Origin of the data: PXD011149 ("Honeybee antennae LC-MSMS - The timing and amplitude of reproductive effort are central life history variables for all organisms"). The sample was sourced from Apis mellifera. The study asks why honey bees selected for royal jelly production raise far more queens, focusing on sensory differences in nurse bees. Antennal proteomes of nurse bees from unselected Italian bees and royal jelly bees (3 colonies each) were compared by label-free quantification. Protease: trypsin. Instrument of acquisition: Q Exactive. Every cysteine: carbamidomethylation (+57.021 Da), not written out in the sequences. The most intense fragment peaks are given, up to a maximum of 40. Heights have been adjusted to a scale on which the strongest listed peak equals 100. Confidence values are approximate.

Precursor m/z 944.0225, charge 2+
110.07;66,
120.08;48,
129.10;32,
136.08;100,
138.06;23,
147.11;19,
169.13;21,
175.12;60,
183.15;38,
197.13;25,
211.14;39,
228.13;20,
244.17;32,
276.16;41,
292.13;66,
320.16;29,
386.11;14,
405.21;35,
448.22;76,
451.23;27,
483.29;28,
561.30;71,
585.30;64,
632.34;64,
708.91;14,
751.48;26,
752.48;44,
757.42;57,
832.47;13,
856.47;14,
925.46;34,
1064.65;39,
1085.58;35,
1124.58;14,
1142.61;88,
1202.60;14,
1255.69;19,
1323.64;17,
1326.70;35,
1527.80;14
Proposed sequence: [Carbamyl]-LYQLALGGTAVGTGLNAPK
Reliability: fairly high, 90%
Competing matches: -
Bonds covered: 10 of 18; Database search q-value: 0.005; From protein: fumarate hydratase (LOC724321, A0A7M7MPS0); Location: 269-287; Residues the ladder does not order: L1-Y2, G8-A10, G12-A17
Assigned peaks:
110.07;66 "?",
120.08;48 "?",
129.10;32 "a1+",
136.08;100 "Y immonium",
138.06;23 "?",
147.11;19 "y1+",
169.13;21 "?",
175.12;60 "?",
183.15;38 "?",
197.13;25 "?",
211.14;39 "?",
228.13;20 "int. LN",
244.17;32 "y2+",
276.16;41 "?",
292.13;66 "int. YQ",
320.16;29 "b2+",
386.11;14 "?",
405.21;35 "int. YQL",
448.22;76 "b3+",
451.23;27 "?",
483.29;28 "?",
561.30;71 "b4+",
585.30;64 "?",
632.34;64 "b5+",
708.91;14 "?",
751.48;26 "?",
752.48;44 "?",
757.42;57 "y8+",
832.47;13 "?",
856.47;14 "y9+",
925.46;34 "?",
1064.65;39 "?",
1085.58;35 "y12+",
1124.58;14 "y13-H2O+",
1142.61;88 "y13+",
1202.60;14 "?",
1255.69;19 "y14+",
1323.64;17 "?",
1326.70;35 "?",
1527.80;14 "?"